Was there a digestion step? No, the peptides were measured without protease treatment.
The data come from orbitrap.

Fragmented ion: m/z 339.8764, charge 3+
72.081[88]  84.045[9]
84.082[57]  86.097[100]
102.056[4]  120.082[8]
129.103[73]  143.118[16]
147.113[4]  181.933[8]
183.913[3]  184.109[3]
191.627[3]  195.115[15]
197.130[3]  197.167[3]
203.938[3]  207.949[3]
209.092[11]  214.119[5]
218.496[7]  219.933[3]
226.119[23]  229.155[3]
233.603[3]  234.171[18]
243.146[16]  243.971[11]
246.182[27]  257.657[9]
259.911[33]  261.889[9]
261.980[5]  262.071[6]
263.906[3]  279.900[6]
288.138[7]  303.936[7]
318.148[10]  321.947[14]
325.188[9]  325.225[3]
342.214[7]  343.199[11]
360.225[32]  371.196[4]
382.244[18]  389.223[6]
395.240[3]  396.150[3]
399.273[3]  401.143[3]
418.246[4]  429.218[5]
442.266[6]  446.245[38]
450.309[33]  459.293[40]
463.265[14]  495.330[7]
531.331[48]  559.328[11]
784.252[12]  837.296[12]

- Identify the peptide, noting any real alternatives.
  1. KLM(ox)GIVNKV (0.99)

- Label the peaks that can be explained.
  V immonium at 72.081, K-17 immonium at 84.082, L/I immonium at 86.097, b3^2 at 195.115, y2-17 at 229.155, y2 at 246.182, internal-LM(ox)G at 318.148, b3-64 at 325.225, y3-18 at 342.214, y3-17 at 343.199, y3 at 360.225, b4-64 at 382.244, b3 at 389.223, a4 at 418.246, b4-17 at 429.218, y4-17 at 442.266, b4 at 446.245, y4 at 459.293, b5-64 at 495.330, a5 at 531.331, b5 at 559.328

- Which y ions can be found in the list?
  y2, y3 and y4.